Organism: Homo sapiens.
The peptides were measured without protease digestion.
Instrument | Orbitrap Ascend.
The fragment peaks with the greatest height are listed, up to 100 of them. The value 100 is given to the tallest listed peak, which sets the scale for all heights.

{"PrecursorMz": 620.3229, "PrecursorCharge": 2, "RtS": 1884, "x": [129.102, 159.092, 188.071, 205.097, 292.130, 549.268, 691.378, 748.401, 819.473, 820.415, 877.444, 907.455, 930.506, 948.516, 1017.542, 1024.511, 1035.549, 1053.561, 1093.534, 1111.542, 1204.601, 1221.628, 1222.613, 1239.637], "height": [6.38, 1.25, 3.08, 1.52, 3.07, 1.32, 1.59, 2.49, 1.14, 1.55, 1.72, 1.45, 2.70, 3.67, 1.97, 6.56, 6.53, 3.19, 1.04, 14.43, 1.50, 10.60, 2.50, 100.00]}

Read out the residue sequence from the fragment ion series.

The precursor appears at m/z 620.3229 with charge 2+; its neutral mass is 1238.631 Da.

The y series is read from the C-terminus and starts from water plus a proton (19.018):
y1 205.097: +186.079 = W
y2 292.130: +87.033 = S
y4 549.268: +257.138 = possibly E + K, or R + T (order not shown)
y6 748.401: +199.133 = possibly A + K (order not shown)
y7 877.444: +129.043 = E
y8 1024.511: +147.067 = F
y9 1111.542: +87.031 = S
Interval from the last y ion to the full peptide (MH+): 128.10 = K

From a start of one proton (1.007), the b ions read from the N-terminal end:
b? 691.378: +690.371 = a gap, left open
b? 819.473: +128.095 = K
b? 948.516: +129.043 = E
b? 1035.549: +87.033 = S
Between the last b ion and the whole peptide (MH+ - H2O): 186.08 = W

So far the sequence reads KSFE<199.133>KESW, with masses in place of the unread parts.

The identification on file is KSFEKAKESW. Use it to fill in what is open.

199.133 Da is KA, whose residues add up to 199.132.
The whole peptide comes to 1238.630 Da, against 1238.631 measured.

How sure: confident
Fragment ions:
159.09,Imm-W
205.10,y1
292.13,y2
549.27,y4
691.38,b6
748.40,y6
819.47,b7
877.44,y7
930.51,b8-H2O
948.52,b8
1017.54,b9-H2O
1024.51,y8
1035.55,b9
1093.53,y9-H2O
1111.54,y9
1239.64,prec